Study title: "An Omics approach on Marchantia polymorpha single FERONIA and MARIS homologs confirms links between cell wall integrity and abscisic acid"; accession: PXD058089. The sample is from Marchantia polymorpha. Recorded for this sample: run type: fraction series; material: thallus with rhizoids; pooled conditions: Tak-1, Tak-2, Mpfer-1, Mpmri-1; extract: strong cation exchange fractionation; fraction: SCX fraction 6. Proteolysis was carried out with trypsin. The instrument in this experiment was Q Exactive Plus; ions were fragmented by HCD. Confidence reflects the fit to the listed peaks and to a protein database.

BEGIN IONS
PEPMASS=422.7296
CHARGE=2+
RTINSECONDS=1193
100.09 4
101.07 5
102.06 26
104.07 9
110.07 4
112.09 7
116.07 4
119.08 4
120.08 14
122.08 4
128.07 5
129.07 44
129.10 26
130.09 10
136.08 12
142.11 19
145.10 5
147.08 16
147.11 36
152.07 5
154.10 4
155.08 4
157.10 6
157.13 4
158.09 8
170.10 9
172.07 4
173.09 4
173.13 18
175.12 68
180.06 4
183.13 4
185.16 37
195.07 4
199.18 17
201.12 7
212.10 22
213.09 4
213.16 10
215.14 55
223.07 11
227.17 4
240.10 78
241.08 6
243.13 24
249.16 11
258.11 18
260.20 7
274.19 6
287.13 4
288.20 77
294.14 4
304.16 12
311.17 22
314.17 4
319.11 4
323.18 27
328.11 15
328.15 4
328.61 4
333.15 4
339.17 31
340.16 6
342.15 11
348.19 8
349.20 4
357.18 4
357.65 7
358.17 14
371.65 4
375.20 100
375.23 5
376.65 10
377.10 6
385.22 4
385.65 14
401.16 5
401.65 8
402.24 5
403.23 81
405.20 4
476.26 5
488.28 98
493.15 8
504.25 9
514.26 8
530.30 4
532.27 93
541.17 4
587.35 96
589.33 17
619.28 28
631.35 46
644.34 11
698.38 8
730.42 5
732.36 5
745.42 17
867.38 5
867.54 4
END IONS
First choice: EQVIAER
Chance of being right: 0.98
Modifications: none; Formula: C35H61N11O13; Theoretical neutral mass: 843.4450 Da; Intensity explained: 34%; Cleavages seen: 5 of 6; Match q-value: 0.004; Neutral mass: 843.445 Da; Order not shown by the fragments: E1-Q2
Fragment ions: {"175.12": "y1", "304.16": "y2", "375.20": "y3", "488.28": "y4", "587.35": "y5", "258.11": "b2", "158.09": "y1-NH3", "287.13": "y2-NH3", "358.17": "y3-NH3", "698.38": "y6-NH3", "349.20": "y6-H2O++", "240.10": "b2-H2O", "241.08": "b2-NH3", "339.17": "b3-H2O", "102.06": "a1", "101.07": "Imm-Q", "112.09": "Imm-R-NH3"}